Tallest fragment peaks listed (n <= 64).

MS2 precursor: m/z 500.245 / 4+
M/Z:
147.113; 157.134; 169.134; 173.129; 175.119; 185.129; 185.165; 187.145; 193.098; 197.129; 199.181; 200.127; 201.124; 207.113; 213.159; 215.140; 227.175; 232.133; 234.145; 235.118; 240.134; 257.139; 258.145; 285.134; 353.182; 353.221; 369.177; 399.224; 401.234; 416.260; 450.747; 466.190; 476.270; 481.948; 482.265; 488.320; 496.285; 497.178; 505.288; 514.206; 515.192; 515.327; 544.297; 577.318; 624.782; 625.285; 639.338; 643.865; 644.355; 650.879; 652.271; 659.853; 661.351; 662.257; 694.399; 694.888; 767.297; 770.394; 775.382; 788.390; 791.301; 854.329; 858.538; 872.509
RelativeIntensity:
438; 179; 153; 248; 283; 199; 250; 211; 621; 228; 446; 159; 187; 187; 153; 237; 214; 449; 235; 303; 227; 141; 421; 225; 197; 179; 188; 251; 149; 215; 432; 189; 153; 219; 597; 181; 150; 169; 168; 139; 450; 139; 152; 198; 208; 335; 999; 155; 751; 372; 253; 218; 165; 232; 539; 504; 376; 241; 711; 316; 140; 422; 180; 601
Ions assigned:
y1	147.113
y2	234.145
a2	257.139
b2	285.134
y4	476.270
y9-H2O++	496.285
b4-H2O	497.178
y9++	505.288
b4	515.192
y5	577.318
y12-H2O++	659.853
b5	662.257
b6	791.301
y8	872.509
Putative IDs: {"HFN[+0.9840]DFETPHPVVTIESK": "high"}
Modified residues: deamidation on N3
Bond coverage: 10 of 16
Species: Saccharomyces cerevisiae
Precursor neutral mass: 1996.951 Da

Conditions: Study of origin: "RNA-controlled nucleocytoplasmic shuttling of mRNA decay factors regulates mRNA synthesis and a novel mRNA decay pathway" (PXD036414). The sample was prepared from Saccharomyces cerevisiae. Sample conditions: treatment: anti-FLAG pull-down (bait Xrn1-FLAG); extract: SDS-PAGE in-gel tryptic digest. Protein cleavage by trypsin. MS/MS on Q Exactive, fragmentation by HCD.